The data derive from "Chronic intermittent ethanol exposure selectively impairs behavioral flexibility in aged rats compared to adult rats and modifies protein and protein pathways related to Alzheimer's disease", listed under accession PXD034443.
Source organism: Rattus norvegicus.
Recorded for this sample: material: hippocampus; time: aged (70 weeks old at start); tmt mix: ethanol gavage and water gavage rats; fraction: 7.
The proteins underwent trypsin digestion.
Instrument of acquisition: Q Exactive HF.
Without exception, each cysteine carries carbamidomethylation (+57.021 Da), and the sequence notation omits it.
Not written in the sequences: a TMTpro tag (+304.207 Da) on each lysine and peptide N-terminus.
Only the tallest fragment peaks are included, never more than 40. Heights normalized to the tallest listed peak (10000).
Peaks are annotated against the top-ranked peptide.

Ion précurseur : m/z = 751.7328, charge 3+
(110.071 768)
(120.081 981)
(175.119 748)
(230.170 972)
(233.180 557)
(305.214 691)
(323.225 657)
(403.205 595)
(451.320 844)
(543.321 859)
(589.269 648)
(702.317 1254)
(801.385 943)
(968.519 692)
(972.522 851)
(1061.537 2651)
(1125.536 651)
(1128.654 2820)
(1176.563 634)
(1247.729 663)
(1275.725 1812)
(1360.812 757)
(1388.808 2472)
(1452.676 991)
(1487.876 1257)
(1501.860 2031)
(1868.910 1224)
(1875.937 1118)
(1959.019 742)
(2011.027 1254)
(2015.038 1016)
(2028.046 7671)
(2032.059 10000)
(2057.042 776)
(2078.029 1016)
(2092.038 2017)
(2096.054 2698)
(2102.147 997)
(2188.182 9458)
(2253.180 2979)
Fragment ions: [(175.119, "y1"), (403.205, "y3"), (1125.536, "y9"), (1128.654, "b4"), (1275.725, "b5"), (1388.808, "b6"), (1487.876, "b7"), (702.317, "y6-CH4SO"), (801.385, "y7-CH4SO"), (1061.537, "y9-CH4SO"), (1176.563, "y10-CH4SO"), (1452.676, "y12-CH4SO"), (1247.729, "a5"), (1360.812, "a6"), (2253.180, "parent"), (120.081, "imm F"), (305.214, "tag ion")]
Proposed peptide: KFEDFLVSM[+15.9949]ENNR (high, 99%)
Calculated monoisotopic mass: 2252.1756 Da; Explained intensity: 32%; Backbone bonds with an ion: 6 of 12; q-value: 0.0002; Order taken from the database: K1-D4, S8-E10